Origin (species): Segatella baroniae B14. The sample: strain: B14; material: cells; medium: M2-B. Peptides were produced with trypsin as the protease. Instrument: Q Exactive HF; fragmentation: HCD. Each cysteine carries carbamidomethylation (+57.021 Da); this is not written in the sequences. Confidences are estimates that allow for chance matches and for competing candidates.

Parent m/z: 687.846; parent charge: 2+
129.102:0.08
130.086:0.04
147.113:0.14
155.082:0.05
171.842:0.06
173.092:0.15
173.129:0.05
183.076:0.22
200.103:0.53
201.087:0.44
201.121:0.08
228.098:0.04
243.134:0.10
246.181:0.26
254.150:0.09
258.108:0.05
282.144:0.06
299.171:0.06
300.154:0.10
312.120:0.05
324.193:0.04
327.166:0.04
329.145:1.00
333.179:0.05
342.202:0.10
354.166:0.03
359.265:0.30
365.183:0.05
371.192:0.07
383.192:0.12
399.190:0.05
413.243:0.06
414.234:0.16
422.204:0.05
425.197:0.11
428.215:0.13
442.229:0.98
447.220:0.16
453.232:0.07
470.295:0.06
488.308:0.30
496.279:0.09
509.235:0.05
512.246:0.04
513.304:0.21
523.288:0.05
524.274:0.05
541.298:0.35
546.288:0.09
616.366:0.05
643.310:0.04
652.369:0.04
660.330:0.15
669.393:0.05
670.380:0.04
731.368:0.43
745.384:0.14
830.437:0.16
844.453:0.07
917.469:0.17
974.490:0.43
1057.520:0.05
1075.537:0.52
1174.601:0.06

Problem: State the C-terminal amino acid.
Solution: Lysine, symbol K.

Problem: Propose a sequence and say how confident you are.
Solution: EAVTGSVANVNGEK
Estimated confidence: 0.99

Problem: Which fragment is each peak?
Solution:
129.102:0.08 [y1-H2O]
130.086:0.04 [y1-NH3]
147.113:0.14 [y1]
155.082:0.05 [?]
171.842:0.06 [?]
173.092:0.15 [a2]
173.129:0.05 [?]
183.076:0.22 [b2-H2O]
200.103:0.53 [?]
201.087:0.44 [b2]
201.121:0.08 [?]
228.098:0.04 [?]
243.134:0.10 [?]
246.181:0.26 [?]
254.150:0.09 [?]
258.108:0.05 [?]
282.144:0.06 [b3-H2O]
299.171:0.06 [?]
300.154:0.10 [b3]
312.120:0.05 [?]
324.193:0.04 [?]
327.166:0.04 [?]
329.145:1.00 [?]
333.179:0.05 [y3]
342.202:0.10 [?]
354.166:0.03 [?]
359.265:0.30 [?]
365.183:0.05 [?]
371.192:0.07 [?]
383.192:0.12 [b4-H2O]
399.190:0.05 [?]
413.243:0.06 [?]
414.234:0.16 [?]
422.204:0.05 [?]
425.197:0.11 [?]
428.215:0.13 [?]
442.229:0.98 [?]
447.220:0.16 [y4]
453.232:0.07 [?]
470.295:0.06 [?]
488.308:0.30 [?]
496.279:0.09 [?]
509.235:0.05 [?]
512.246:0.04 [?]
513.304:0.21 [?]
523.288:0.05 [?]
524.274:0.05 [?]
541.298:0.35 [?]
546.288:0.09 [y5]
616.366:0.05 [?]
643.310:0.04 [y6-NH3]
652.369:0.04 [?]
660.330:0.15 [y6]
669.393:0.05 [?]
670.380:0.04 [?]
731.368:0.43 [y7]
745.384:0.14 [?]
830.437:0.16 [y8]
844.453:0.07 [?]
917.469:0.17 [y9]
974.490:0.43 [y10]
1057.520:0.05 [y11-H2O]
1075.537:0.52 [y11]
1174.601:0.06 [y12]

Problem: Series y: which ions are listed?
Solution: y1, y3, y4, y5, y6, y7, y8, y9, y10, y11 and y12.